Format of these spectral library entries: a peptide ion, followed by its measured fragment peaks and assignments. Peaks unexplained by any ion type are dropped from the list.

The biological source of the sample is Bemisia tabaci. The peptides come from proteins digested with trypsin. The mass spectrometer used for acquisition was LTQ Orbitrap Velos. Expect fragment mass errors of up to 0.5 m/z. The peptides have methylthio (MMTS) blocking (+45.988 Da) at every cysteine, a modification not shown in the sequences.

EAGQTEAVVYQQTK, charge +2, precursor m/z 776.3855
486.32 6 y(4)-H2O
487.29 11 b(5) or y(4)-NH3
504.27 19 y(4)
505.32 4 y(4)+i
598.21 13 b(6)-H2O
616.29 5 b(6)
648.05 3 y(11)²⁺
650.32 4 y(5)-NH3
667.38 100 y(5)
668.34 24 y(5)+i
669.25 35 b(7)-H2O
670.35 10 b(7)-H2O+i
676.34 4 y(12)²⁺
687.26 5 b(7)
766.39 92 y(6)
786.32 8 b(8)
865.45 39 y(7)
866.46 16 y(7)+i
867.36 25 b(9)-H2O
885.35 19 b(9)
886.36 9 b(9)+i
936.42 45 y(8)
937.41 16 y(8)+i
1030.33 6 b(10)-H2O
1048.38 10 b(10)
1049.31 4 b(10)+i
1065.41 22 y(9)
1066.41 10 y(9)+i
1166.45 28 y(10)
1167.55 13 y(10)+i
1176.41 5 b(11)
Certainty: 99%

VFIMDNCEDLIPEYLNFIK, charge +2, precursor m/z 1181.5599
1023.37 100 y(8)
1024.41 50 y(8)+i
1095.31 3 b(9)-H2O
1113.28 3 b(9)
1136.49 12 y(9)
1137.53 4 y(9)+i
1208.31 5 b(10)-H2O
1209.44 7 b(10)-NH3
1210.37 3 b(10)-NH3+i
1226.33 13 b(10)
1227.40 7 b(10)+i
1249.67 4 y(10)
1250.57 3 y(10)+i
1311.42 2 a(11)
1321.49 5 b(11)-H2O
1322.38 14 b(11)-NH3
1323.41 5 b(11)-NH3+i
1339.39 65 b(11)
1340.46 29 b(11)+i
1364.61 4 y(11)
1728.57 2 b(14)
1841.71 2 b(15)
Certainty: 99%

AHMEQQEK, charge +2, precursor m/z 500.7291
181.11 3 a(2)
209.08 32 b(2)
276.13 2 y(2)
441.14 2 a(4)
465.43 47 y(7)²⁺
492.03 58 p-H2O²⁺
515.32 3 y(4)-NH3
532.21 6 y(4)
597.26 5 b(5)
661.29 23 y(5)
662.28 8 y(5)+i
725.32 3 b(6)
792.29 100 y(6)
793.27 29 y(6)+i
854.22 9 b(7)
Certainty: 99%